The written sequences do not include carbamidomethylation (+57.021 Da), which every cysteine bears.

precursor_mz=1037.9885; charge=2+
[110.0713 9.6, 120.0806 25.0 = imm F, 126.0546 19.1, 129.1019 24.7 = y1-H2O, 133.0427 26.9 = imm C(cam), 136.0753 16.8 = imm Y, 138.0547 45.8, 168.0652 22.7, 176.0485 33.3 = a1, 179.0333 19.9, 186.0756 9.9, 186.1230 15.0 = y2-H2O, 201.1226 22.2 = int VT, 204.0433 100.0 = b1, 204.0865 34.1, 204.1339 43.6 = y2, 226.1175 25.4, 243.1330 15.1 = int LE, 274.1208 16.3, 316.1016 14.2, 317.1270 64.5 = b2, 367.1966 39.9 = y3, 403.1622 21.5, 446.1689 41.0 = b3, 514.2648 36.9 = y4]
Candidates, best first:
1. [Carbamyl]-CLEVTGTDQSSNLIFYGK (0.40)
Observed mass: 2073.962 Da

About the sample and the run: Sample origin: Rattus norvegicus. Peptides were produced with trypsin as the protease.